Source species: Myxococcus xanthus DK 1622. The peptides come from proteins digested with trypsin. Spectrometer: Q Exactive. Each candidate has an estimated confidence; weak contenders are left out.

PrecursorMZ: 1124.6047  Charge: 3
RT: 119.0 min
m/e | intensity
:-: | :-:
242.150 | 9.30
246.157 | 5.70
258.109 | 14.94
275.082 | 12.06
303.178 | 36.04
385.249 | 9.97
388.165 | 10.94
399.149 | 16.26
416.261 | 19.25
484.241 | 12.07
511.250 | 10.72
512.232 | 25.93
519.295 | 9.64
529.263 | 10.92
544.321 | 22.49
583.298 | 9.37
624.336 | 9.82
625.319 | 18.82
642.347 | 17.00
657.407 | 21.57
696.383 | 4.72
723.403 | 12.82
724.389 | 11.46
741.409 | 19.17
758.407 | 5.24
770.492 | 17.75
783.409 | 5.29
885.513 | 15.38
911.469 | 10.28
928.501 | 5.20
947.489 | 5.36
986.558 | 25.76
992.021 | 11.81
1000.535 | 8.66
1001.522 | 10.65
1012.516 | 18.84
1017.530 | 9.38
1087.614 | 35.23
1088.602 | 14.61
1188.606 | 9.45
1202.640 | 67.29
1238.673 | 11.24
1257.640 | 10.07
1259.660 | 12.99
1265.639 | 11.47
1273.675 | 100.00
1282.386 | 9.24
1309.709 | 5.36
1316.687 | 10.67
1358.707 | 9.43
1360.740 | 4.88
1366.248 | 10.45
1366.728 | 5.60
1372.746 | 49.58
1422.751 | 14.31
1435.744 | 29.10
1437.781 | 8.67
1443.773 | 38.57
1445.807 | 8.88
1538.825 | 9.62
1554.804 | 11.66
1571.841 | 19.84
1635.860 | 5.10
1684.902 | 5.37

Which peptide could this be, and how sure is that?
1. QETGLLVTTEVKDTATLQAVADTTDILQIGAR (0.99)

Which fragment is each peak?
y2 at 246.157; y3 at 303.178; y4 at 416.261; y5 at 544.321; y6 at 657.407; y7 at 770.492; y8 at 885.513; y9 at 986.558; y10 at 1087.614; y11 at 1202.640; y12 at 1273.675; y13 at 1372.746; y14 at 1443.773; y15 at 1571.841; b2 at 258.109; b5 at 529.263; b6 at 642.347; b7 at 741.409; b14 2+ at 758.407; b19 2+ at 1000.535; y15-NH3 at 1554.804; b4-NH3 at 399.149; b5-H2O at 511.250; b5-NH3 at 512.232; b6-H2O at 624.336; b6-NH3 at 625.319; b7-H2O at 723.403; b7-NH3 at 724.389; b19-NH3 2+ at 992.021; internal LQ at 242.150
Likely interfering peptide: DVNAGGVTVGLTYTSDDVVLPR/2 at m/z 1124.58, with y9 at 1001.522; y11 at 1265.639; y13 at 1435.744; y15 at 1635.860